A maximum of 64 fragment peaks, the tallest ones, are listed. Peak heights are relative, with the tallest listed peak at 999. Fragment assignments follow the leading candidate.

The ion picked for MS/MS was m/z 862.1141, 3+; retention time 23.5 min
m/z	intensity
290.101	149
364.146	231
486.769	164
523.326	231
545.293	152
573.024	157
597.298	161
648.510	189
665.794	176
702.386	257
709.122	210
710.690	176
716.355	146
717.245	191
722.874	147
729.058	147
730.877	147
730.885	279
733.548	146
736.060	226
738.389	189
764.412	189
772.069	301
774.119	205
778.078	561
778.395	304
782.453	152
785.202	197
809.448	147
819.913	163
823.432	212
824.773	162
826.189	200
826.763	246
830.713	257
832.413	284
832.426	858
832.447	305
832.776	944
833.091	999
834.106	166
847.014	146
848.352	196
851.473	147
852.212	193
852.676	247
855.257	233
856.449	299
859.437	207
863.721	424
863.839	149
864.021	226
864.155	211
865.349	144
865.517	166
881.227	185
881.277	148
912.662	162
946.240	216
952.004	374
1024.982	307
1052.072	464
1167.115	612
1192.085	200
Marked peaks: 856.449: precursor-NH3³⁺, 364.146: y3-H2O, 523.326: b5-H2O, 545.293: b11²⁺, 730.877: b14²⁺, 851.473: b16²⁺
Call: KGQKVGEFSGANKEKLEASITEYA [60%]; or another sequence or form [40%]

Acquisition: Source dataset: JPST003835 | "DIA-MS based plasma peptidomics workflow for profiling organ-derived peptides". Sample origin: Mus musculus. Conditions of this sample: material: liver; extract: endogenous peptide extract. Protease digestion: not performed. The instrument in this experiment was timsTOF HT.